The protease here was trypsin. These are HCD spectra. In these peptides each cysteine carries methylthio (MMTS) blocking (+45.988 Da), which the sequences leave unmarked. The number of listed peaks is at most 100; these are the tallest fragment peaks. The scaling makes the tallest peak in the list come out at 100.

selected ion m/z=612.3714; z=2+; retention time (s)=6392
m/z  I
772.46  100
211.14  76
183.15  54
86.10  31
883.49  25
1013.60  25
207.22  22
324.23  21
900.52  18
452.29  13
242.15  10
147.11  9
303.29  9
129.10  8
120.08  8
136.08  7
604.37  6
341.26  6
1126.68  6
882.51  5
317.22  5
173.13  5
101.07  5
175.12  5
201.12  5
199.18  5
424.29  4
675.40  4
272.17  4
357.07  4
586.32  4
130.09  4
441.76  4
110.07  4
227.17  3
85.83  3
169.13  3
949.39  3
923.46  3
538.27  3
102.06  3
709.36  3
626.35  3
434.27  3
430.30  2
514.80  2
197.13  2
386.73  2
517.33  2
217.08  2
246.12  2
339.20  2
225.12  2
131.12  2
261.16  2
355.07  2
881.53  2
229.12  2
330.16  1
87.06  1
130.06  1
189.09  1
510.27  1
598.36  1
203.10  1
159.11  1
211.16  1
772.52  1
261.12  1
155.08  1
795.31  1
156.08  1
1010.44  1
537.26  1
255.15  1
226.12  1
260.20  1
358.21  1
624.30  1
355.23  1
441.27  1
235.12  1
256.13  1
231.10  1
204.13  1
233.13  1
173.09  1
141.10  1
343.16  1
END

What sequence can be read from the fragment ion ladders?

In neutral form, the 2+ precursor at m/z 612.3714 has a mass of 1222.728 Da.

In the y series, reading runs from the C-terminus and begins at water plus a proton (19.018):
y1 147.11: +128.09 = K
y2 260.20: +113.09 = L/I
y3 317.22: +57.02 = G
y4 430.30: +113.08 = L/I
y5 517.33: +87.03 = S
y6 604.37: +87.04 = S
y7 675.40: +71.03 = A
y8 772.46: +97.06 = P
y9 900.52: +128.06 = Q
y10 1013.60: +113.08 = L/I
y11 1126.68: +113.08 = L/I
Gap from the last y ion to MH+: 97.06 = P

b ions, from the N-terminus, starting at a proton (1.007):
b2 211.14: +210.13 = tentatively L/I + P, order unknown
b3 324.23: +113.09 = L/I
b4 452.29: +128.06 = Q

The matching sequence is PLIQPASSLGLK, which has a calculated mass of 1222.729 Da. The steps do not tell L from I, so the letters chosen there are not shown by the ladders.

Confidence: 99%
Identified fragments: y1 (147.11); y2 (260.20); y3 (317.22); y4 (430.30); y5 (517.33); y6 (604.37); y7 (675.40); y8 (772.46); y8 2+ (386.73); y9 (900.52); y10 (1013.60); y11 (1126.68); b2 (211.14); b3 (324.23); b4 (452.29); y1-H2O (129.10); y1-NH3 (130.09); y9-H2O (882.51); y9-NH3 (883.49); y9-H2O 2+ (441.76); b4-H2O (434.27); a2 (183.15); a4 (424.29); SL-CO internal (173.13); LI-CO internal (199.18); SL internal (201.12); QP internal (226.12); LI internal (227.17); IQ internal (242.15); PAS internal (256.13); IQP internal (339.20); PASS internal (343.16); LIQ internal (355.23); imm(L/I) (86.10); imm(Q) (101.07)